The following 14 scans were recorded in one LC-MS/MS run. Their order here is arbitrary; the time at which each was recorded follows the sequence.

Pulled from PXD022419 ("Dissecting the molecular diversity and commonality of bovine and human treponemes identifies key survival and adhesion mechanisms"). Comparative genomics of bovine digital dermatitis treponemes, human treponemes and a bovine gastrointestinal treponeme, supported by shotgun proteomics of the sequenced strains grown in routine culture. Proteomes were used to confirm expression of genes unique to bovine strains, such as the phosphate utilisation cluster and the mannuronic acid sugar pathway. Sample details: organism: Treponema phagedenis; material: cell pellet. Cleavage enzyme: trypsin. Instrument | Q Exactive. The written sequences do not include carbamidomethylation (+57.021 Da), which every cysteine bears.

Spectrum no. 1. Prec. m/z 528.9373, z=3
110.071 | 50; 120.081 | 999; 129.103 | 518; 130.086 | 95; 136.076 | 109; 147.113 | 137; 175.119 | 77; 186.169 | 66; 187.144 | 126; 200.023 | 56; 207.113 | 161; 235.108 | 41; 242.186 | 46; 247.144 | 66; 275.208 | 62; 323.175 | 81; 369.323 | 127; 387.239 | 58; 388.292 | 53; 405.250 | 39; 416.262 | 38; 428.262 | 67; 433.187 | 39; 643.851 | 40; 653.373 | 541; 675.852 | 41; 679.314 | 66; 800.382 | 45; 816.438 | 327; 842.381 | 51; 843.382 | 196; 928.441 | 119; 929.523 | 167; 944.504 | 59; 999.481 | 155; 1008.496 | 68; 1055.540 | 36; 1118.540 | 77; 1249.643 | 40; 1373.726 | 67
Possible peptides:
#1 FSTLQDM(+15.99)KDDIKK (near certain)
Peak labels:
147.113  y1
275.208  y2
388.292  y3
1008.496  y8
1249.643  y10
675.852  y11^2+
235.108  b2
129.103  y1-18
130.086  y1-17
944.504  y8-64
1118.540  y9-18
643.851  y11-64^2+
1373.726  y12-64
207.113  a2
120.081  F immonium
Looks chimeric with: KLYPQPGVR (2+, m/z 529.31): y1 175.119, b2 242.186, b3 405.250, y4 428.262, y6 653.373, y7 816.438, y8 929.523
tR = 25.2 min

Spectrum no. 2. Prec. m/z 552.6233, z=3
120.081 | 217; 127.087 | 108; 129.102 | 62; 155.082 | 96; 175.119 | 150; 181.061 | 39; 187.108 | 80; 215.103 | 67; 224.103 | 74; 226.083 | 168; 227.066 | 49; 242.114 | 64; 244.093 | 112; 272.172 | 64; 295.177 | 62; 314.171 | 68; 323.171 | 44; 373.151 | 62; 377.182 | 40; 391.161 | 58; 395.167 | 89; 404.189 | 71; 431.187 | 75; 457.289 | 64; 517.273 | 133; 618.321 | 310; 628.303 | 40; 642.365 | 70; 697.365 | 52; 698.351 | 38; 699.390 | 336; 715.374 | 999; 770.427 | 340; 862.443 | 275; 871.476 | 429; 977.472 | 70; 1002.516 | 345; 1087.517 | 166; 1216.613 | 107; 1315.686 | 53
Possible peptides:
#1 GPSVVDVMTAGGQGKPR (near certain)
Peak labels:
175.119  y1
272.172  y2
457.289  y4
642.365  y6
699.390  y7
770.427  y8
871.476  y9
1002.516  y10
1216.613  y12
1315.686  y13
155.082  b2
242.114  b3
224.103  b3-18
323.171  b4-18
127.087  a2
187.108  int(SV)
215.103  int(VD)
314.171  int(VVD)
Looks chimeric with: QDFPTINDR (2+, m/z 553.27): b2 244.093, b3 391.161, y3 404.189, y4 517.273, y5 618.321, y6 715.374, y7 862.443, y8 977.472
tR = 39.5 min

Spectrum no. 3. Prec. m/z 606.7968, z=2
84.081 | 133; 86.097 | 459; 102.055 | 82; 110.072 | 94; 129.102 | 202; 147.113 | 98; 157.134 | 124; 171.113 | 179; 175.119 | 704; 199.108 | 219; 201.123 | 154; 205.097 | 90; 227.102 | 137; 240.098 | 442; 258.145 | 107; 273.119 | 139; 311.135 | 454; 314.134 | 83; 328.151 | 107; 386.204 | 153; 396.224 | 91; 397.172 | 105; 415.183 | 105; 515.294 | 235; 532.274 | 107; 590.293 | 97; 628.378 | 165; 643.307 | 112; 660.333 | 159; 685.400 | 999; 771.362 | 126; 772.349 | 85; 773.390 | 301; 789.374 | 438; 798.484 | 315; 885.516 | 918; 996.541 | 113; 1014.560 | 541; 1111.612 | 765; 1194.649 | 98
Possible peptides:
#1 (-17.03)-QQAIEQEQQK (near certain)
Peak labels:
147.113  y1
532.274  y4
660.333  y5
789.374  y6
240.098  b2
311.135  b3
129.102  y1-18
258.145  y2-17
386.204  y3-17
643.307  y5-17
771.362  y6-18
772.349  y6-17
84.081  K-17 immonium
86.097  L/I immonium
102.055  E immonium
Looks chimeric with: TPESLGIKPDR (2+, m/z 606.83): y1 175.119, b2 199.108, b3 328.151, b4 415.183, y4 515.294, y5 628.378, y6 685.400, y7 798.484, y8 885.516, y9 1014.560, y10 1111.612
tR = 27.9 min

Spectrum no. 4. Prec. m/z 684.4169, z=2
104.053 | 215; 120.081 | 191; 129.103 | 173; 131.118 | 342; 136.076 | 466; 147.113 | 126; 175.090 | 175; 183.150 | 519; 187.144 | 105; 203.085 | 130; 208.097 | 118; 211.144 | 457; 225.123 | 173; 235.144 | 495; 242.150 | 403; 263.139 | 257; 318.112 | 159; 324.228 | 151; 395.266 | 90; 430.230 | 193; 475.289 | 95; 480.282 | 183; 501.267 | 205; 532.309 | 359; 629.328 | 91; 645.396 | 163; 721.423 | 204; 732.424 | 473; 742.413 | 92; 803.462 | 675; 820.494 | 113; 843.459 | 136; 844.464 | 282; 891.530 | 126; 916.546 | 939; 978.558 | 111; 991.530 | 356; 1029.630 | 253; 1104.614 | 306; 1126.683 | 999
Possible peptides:
#1 LQPIIASLGTGIGK (near certain)
Peak labels:
147.113  y1
475.289  y5
532.309  y6
645.396  y7
732.424  y8
803.462  y9
916.546  y10
1029.630  y11
1126.683  y12
242.150  b2
129.103  y1-18
225.123  b2-17
183.150  int(PI-28)
211.144  int(PI)
324.228  int(PII)
395.266  int(PIIA)
Looks chimeric with: MADASAVIQGYIK (2+, m/z 683.86): b2 203.085, b3 318.112, y4 480.282, y6 721.423, y7 820.494, y8 891.530, y9 978.558
tR = 58.4 min

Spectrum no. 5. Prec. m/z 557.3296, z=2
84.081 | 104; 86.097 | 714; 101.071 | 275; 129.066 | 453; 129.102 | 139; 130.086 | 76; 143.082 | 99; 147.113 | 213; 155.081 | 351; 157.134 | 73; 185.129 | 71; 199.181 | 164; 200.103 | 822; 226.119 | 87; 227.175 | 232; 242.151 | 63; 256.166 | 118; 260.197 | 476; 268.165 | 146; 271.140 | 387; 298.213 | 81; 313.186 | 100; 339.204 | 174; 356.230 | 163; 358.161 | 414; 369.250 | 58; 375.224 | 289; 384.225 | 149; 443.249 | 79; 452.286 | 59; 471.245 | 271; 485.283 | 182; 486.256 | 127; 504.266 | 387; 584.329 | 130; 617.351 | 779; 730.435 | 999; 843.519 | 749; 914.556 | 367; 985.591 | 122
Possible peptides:
#1 GAAALLLEDLK (near certain)
Peak labels:
147.113  y1
260.197  y2
375.224  y3
504.266  y4
617.351  y5
730.435  y6
843.519  y7
914.556  y8
985.591  y9
129.066  b2
200.103  b3
271.140  b4
384.225  b5
129.102  y1-18
130.086  y1-17
486.256  y4-18
101.071  a2
356.230  a5
143.082  int(AA)
157.134  int(AL-28)
185.129  int(AL)
199.181  int(LL-28)
227.175  int(LL)
256.166  int(AAL)
298.213  int(ALL)
358.161  int(LED)
369.250  int(AALL)
471.245  int(LLED)
84.081  K-17 immonium
86.097  L/I immonium
tR = 61.0 min

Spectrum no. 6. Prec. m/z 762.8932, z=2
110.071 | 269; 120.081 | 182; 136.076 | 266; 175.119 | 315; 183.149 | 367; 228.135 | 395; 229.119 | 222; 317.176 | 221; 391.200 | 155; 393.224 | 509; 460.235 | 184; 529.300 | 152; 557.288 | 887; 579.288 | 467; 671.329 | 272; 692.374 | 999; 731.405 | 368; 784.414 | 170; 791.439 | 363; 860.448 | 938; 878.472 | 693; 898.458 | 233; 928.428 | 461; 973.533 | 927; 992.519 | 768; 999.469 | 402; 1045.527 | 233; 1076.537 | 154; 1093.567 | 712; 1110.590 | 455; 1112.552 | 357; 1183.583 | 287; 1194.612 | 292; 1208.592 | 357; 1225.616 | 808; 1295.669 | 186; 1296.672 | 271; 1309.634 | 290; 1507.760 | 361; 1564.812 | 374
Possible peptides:
#1 WLDHLENLESLR (near certain)
Peak labels:
175.119  y1
731.405  y6
860.448  y7
973.533  y8
1110.590  y9
1225.616  y10
1093.567  y9-17
1208.592  y10-17
110.071  H immonium
Looks chimeric with: IDTTTNSVIADAFR (2+, m/z 762.39): b2 229.119, y3 393.224, y5 579.288, y6 692.374, y7 791.439, y8 878.472, y9 992.519, y11 1194.612, y12 1295.669
tR = 57.9 min

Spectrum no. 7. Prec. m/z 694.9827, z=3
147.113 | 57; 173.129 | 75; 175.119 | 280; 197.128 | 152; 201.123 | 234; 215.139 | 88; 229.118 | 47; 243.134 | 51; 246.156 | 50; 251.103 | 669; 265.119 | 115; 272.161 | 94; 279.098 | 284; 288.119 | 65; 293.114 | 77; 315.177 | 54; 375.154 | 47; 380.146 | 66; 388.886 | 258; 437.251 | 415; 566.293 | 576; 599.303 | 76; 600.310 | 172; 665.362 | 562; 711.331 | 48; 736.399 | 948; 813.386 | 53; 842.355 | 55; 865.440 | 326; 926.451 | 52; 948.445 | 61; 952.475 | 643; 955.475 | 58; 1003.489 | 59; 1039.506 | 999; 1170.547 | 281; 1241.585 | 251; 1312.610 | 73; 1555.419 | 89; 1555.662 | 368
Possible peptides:
#1 DYYESLAAMSSEAVEYVR (near certain)
Peak labels:
175.119  y1
437.251  y3
566.293  y4
665.362  y5
736.399  y6
865.440  y7
952.475  y8
1039.506  y9
1170.547  y10
1241.585  y11
1312.610  y12
279.098  b2
842.355  b7
251.103  a2
173.129  int(SL-28)
201.123  int(SL)
229.118  int(VE)
265.119  int(YE-28)
272.161  int(SLA)
288.119  int(SEA)
293.114  int(YE)
375.154  int(SSEA)
380.146  int(YES)
tR = 77.5 min

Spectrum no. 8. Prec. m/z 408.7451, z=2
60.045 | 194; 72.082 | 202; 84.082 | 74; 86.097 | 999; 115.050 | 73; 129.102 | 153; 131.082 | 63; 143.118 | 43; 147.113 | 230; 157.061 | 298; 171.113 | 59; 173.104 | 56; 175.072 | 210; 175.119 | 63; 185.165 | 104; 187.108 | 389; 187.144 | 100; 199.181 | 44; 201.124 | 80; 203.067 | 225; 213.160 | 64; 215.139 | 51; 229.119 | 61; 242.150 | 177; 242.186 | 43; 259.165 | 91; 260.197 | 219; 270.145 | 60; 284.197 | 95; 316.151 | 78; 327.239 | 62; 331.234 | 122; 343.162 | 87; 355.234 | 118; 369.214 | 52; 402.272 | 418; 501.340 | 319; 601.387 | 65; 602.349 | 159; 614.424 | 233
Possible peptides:
#1 SDLVAALK (near certain)
Peak labels:
147.113  y1
260.197  y2
331.234  y3
402.272  y4
501.340  y5
614.424  y6
203.067  b2
316.151  b3
129.102  y1-18
242.186  y2-18
60.045  a1
175.072  a2
143.118  int(VA-28)
171.113  int(VA)
185.165  int(LV-28)
201.124  int(DL-28)
213.160  int(LV)
229.119  int(DL)
242.150  int(VAA)
284.197  int(LVA)
355.234  int(LVAA)
72.082  V immonium
84.082  K-17 immonium
86.097  L/I immonium
tR = 40.1 min

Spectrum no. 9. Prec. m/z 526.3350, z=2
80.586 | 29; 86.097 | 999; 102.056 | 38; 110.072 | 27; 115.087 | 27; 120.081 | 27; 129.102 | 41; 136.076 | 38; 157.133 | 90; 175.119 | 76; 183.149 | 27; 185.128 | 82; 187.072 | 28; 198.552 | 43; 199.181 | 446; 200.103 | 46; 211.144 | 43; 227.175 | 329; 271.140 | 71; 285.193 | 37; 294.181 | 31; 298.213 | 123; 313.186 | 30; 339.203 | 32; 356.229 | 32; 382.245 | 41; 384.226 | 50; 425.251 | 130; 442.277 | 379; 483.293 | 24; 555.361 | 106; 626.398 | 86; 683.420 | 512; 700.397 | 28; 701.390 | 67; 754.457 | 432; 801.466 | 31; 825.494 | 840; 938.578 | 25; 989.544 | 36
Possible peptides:
#1 LLAAGAIPIGR (near certain)
Peak labels:
175.119  y1
442.277  y4
555.361  y5
626.398  y6
683.420  y7
754.457  y8
825.494  y9
938.578  y10
227.175  b2
298.213  b3
425.251  y4-17
199.181  a2
157.133  int(LA-28)
183.149  int(IP-28)
185.128  int(LA)
200.103  int(AAG)
211.144  int(IP)
271.140  int(AAGA)
313.186  int(LAAG)
339.203  int(GAIP)
86.097  L/I immonium
tR = 49.4 min

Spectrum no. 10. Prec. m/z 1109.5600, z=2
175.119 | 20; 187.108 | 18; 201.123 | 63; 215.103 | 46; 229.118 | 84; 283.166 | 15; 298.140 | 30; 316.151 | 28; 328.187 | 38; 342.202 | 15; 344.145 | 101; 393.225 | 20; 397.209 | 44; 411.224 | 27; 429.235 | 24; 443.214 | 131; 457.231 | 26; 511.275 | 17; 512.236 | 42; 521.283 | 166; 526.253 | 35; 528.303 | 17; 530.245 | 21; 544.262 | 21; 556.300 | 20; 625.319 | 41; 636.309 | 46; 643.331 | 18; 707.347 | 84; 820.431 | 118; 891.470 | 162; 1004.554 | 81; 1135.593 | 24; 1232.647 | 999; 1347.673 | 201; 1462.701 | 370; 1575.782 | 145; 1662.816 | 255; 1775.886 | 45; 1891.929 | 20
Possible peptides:
#1 VDIDLSIDDPMLALADQFAR (near certain)
Peak labels:
175.119  y1
393.225  y3
521.283  y4
636.309  y5
707.347  y6
820.431  y7
891.470  y8
1004.554  y9
1135.593  y10
1232.647  y11
1347.673  y12
1462.701  y13
1575.782  y14
1662.816  y15
1775.886  y16
215.103  b2
328.187  b3
443.214  b4
556.300  b5
643.331  b6
625.319  b6-18
187.108  a2
528.303  a5
201.123  int(LS)
229.118  int(DI)
298.140  int(DLS-18)
316.151  int(DLS)
342.202  int(IDL)
344.145  int(DID)
429.235  int(IDLS)
457.231  int(DIDL)
tR = 89.8 min

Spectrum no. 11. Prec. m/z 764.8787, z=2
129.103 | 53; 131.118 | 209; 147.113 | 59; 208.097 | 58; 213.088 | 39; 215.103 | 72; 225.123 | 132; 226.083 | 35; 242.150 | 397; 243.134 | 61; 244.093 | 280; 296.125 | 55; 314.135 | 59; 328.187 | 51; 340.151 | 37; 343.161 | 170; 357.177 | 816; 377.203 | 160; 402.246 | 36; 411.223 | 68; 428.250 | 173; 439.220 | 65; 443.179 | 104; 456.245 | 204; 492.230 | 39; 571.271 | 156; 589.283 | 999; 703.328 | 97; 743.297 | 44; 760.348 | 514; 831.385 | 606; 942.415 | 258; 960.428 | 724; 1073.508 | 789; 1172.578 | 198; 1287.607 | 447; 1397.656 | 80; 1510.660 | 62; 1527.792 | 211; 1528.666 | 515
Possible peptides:
#1 IQDVIEAGNPDTEK (near certain)
Peak labels:
147.113  y1
377.203  y3
492.230  y4
589.283  y5
703.328  y6
760.348  y7
831.385  y8
960.428  y9
1073.508  y10
1172.578  y11
1287.607  y12
242.150  b2
357.177  b3
456.245  b4
129.103  y1-18
571.271  y5-18
942.415  y9-18
1397.656  y13-18
225.123  b2-17
340.151  b3-17
439.220  b4-17
428.250  a4
213.088  int(PD)
215.103  int(DV)
243.134  int(IE)
244.093  int(QD)
296.125  int(PDT-18)
314.135  int(PDT)
328.187  int(DVI)
343.161  int(QDV)
443.179  int(PDTE)
tR = 36.6 min

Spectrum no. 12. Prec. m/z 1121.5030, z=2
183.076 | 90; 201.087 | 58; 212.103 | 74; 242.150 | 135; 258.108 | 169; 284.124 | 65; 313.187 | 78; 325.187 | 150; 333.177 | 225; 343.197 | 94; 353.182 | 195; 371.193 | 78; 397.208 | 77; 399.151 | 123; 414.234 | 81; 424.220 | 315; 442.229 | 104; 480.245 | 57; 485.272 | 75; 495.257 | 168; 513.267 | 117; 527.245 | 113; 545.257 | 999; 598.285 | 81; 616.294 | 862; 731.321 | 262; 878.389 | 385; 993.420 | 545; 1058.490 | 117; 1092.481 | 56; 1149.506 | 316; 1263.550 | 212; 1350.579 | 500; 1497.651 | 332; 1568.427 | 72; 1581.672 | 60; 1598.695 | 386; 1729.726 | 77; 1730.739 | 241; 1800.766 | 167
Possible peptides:
#1 EAGLAAMTFSNGVDFDAPDGEK (near certain)
Peak labels:
333.177  y3
545.257  y5
616.294  y6
731.321  y7
878.389  y8
993.420  y9
1092.481  y10
1149.506  y11
1263.550  y12
1350.579  y13
1497.651  y14
1598.695  y15
1729.726  y16
1800.766  y17
201.087  b2
258.108  b3
371.193  b4
442.229  b5
513.267  b6
527.245  y5-18
598.285  y6-18
1581.672  y15-17
183.076  b2-18
353.182  b4-18
424.220  b5-18
495.257  b6-18
343.197  a4
414.234  a5
485.272  a6
242.150  int(AGL)
284.124  int(DAP)
313.187  int(AGLA)
399.151  int(DAPD)
tR = 64.9 min

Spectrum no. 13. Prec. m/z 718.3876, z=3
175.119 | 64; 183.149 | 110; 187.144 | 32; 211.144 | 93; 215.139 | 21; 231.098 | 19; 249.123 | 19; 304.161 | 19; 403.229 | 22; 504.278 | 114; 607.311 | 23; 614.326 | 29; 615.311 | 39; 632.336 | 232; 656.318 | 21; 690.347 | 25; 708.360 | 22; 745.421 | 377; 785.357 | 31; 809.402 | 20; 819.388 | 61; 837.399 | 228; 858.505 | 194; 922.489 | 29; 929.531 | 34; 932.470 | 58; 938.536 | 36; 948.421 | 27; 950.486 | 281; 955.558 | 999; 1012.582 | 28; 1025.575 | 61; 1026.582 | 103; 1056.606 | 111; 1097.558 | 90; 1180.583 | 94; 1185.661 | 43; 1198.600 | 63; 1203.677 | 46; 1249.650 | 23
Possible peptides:
#1 KSVYETEIFTPLIQTVER (near certain)
Peak labels:
175.119  y1
304.161  y2
403.229  y3
504.278  y4
632.336  y5
745.421  y6
858.505  y7
955.558  y8
1056.606  y9
1203.677  y10
607.311  b5
708.360  b6
837.399  b7
950.486  b8
1097.558  b9
1198.600  b10
614.326  y5-18
615.311  y5-17
938.536  y8-17
1185.661  y10-18
690.347  b6-18
819.388  b7-18
932.470  b8-18
1180.583  b10-18
809.402  a7
922.489  a8
183.149  int(PL-28)
211.144  int(PL)
231.098  int(ET)
249.123  int(FT)
tR = 65.2 min

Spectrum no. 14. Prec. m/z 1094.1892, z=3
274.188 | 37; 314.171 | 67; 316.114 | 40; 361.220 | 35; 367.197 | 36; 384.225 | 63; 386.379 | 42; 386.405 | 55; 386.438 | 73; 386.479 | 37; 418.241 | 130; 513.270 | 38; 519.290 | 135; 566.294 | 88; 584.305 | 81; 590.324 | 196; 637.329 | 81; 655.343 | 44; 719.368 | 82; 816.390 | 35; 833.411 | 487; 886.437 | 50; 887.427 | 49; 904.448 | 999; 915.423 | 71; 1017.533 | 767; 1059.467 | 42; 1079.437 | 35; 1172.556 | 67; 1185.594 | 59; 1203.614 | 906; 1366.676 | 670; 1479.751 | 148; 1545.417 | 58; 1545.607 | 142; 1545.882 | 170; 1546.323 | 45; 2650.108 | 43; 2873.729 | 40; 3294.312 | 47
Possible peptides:
#1 EALAQAAMESGIQADDEALYWIANEATGSVR (near certain)
Peak labels:
274.188  y2
361.220  y3
418.241  y4
519.290  y5
590.324  y6
719.368  y7
833.411  y8
904.448  y9
1017.533  y10
1203.614  y11
1366.676  y12
1479.751  y13
314.171  b3
513.270  b5
584.305  b6
655.343  b7
915.423  b9
1172.556  b12
816.390  y8-17
886.437  y9-18
887.427  y9-17
1185.594  y11-18
367.197  b4-18
566.294  b6-18
637.329  b7-18
316.114  int(DEA)
384.225  int(ALAQ)
tR = 92.4 min